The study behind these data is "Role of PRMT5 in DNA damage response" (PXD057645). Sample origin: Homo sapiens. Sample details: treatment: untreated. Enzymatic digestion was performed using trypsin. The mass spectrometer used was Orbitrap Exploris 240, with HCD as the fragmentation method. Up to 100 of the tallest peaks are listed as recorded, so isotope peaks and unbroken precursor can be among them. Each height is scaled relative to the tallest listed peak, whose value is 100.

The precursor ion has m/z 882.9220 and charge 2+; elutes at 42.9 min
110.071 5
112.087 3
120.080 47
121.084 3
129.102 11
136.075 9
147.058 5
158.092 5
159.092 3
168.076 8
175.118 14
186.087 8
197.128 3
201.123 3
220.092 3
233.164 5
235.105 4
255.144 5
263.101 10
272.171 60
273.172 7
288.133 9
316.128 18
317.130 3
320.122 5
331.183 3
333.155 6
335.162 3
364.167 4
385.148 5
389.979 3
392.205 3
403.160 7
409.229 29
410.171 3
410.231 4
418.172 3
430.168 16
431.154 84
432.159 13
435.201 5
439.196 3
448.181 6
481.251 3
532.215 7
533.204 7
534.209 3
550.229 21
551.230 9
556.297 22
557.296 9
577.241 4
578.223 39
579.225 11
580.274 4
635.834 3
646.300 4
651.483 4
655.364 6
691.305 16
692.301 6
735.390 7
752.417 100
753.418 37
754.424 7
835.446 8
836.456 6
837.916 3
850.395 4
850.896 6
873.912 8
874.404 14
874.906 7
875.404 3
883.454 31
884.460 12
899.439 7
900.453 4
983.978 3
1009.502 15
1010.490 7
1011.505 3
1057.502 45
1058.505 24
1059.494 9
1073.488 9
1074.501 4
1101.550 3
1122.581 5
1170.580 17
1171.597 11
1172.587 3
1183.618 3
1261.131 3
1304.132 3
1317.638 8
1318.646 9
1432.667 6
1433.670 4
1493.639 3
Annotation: imm H 110.071, imm R-NH3 112.087, imm F 120.080, imm F+i 121.084, a2 158.092, b2-H2O 168.076, y1 175.118, b2 186.087, int PV 197.128, int FD-CO 235.105, y2-NH3 255.144, int FD 263.101, y2 272.171, y2+i 273.172, b3-NH3 316.128, b3-NH3+i 317.130, int GFD 320.122, b3 333.155, y3-NH3 392.205, y3 409.229, int FDF 410.171, y3+i 410.231, b4-H2O 430.168, b4-NH3 431.154, b4-NH3+i 432.159, int FLC(pam) 435.201, b4 448.181, int PVFH 481.251, int DFLC(pam) 550.229, int DFLC(pam)+i 551.230, y4 556.297, y4+i 557.296, b5-H2O 577.241, b5-NH3 578.223, b5-NH3+i 579.225, y5 655.364, b6-NH3 691.305, y6-NH3 735.390, y6 752.417, y6+i 753.418, y6+2i 754.424, parent-H2O^2 873.912, parent-NH3^2 874.404, parent-NH3^2+i 874.906, parent-NH3^2+2i 875.404, y8 1057.502, y8+i 1058.505, y9 1170.580, y11 1432.667, y11+i 1433.670
Proposed sequence: QGFDFLC(pam)MPVFHPR, medium, 75%
Measured neutral mass: 1763.829 Da